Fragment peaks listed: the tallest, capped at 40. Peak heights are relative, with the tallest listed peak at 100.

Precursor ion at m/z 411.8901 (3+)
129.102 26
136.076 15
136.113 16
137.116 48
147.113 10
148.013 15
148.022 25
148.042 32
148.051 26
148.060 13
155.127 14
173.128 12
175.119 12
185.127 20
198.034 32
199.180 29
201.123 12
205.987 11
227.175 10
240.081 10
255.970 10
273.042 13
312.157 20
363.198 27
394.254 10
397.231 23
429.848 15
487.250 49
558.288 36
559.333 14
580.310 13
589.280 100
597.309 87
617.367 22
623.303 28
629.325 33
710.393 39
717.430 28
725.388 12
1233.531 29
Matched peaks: 185.127 = y1, 487.250 = y4, 558.288 = y5, 629.325 = y6, 725.388 = y7-NH3, 363.198 = y7-NH3++
Candidates, best first:
1. EK(+8.01)EPIAASTNR(+10.01) [moderate]
Measured neutral mass: 1232.648 Da

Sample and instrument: Taxon: Homo sapiens. Experimental condition: strain: Jurkat T cells with heavy-labelled Raji B cells; material: PD-1-OST affinity-purified complexes from cell lysate; extract: Strep-Tactin affinity purification. Digestion was done with trypsin. Data acquired on Orbitrap Fusion Lumos. Where isotope peaks gave a fragment's charge, it was converted to its singly charged m/z.